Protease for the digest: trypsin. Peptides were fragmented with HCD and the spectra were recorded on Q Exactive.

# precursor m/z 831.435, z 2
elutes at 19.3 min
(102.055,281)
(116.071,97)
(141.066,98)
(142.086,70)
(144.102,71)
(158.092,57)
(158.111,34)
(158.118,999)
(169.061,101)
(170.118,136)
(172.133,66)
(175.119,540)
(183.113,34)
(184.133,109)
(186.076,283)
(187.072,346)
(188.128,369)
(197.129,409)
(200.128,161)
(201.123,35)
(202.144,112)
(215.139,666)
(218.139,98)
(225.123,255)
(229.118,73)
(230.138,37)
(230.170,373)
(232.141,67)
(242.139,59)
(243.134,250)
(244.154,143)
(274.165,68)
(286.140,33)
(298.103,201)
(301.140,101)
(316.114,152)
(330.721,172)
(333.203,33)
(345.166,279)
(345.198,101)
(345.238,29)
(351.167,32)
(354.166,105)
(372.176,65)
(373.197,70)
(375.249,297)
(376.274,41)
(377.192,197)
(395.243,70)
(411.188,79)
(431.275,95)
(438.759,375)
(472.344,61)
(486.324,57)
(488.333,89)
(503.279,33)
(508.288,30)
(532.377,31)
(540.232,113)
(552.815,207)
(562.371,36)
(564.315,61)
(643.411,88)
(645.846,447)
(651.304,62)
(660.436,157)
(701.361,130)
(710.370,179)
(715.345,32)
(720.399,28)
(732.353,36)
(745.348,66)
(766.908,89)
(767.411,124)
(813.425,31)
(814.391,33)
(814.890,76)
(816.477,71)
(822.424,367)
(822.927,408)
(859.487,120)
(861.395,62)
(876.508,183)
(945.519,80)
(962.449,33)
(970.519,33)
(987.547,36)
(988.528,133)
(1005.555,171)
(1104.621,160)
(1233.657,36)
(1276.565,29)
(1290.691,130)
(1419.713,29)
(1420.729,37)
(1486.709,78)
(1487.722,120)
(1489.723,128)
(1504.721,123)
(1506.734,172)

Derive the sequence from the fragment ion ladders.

The neutral mass calculated from the precursor m/z 831.435 and charge 2+ is 1660.855 Da.

y series, read from the C-terminus, beginning at water plus a proton (19.018):
y1 175.119: +156.101 = R
y2 532.377: +357.258 = K(+229.16)
y3 660.436: +128.059 = Q
y5 876.508: +216.072 = a gap consistent with D + T, or E + S
y6 1005.555: +129.047 = E
y7 1104.621: +99.066 = V
y8 1233.657: +129.036 = E
y9 1290.691: +57.034 = G
How far from the last y ion to MH+? 371.17 = a gap, left open

b series, read from the N-terminus, starting from a proton (1.007):
b2 243.134: +242.127 = a gap consistent with E + L/I
b3 372.176: +129.042 = E

The steps fix {242.127}EGEVE{216.072}QK(tmt)R, where a mass stands for residues that they leave open.

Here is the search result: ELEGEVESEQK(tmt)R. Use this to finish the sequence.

Gap 242.127 -> EL (242.127)
Gap 216.072 -> SE (216.075)
The whole peptide comes to 1660.847 Da, against 1660.855 measured.

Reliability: very high, 99%
Peak identities: 175.119: y1, 532.377: y2, 660.436: y3, 876.508: y5, 1005.555: y6, 503.279: y6++, 1104.621: y7, 552.815: y7++, 1233.657: y8, 1290.691: y9, 645.846: y9++, 1419.713: y10, 710.370: y10++, 766.908: y11++, 243.134: b2, 372.176: b3, 158.092: y1-NH3, 643.411: y3-NH3, 859.487: y5-NH3, 987.547: y6-H2O, 988.528: y6-NH3, 701.361: y10-H2O++, 225.123: b2-H2O, 354.166: b3-H2O, 411.188: b4-H2O, 540.232: b5-H2O, 102.055: a1, 215.139: a2, 822.424: p-H2O++, 822.927: p-NH3++, 169.061: int EG-H2O, 187.072: int EG, 201.123: int EV-CO, 229.118: int EV, 286.140: int GEV, 298.103: int EGE-H2O, 316.114: int EGE, 486.324: int QK(tmt), 230.170: tag ion, 767.411: y11++ isotope, 1420.729: y10 isotope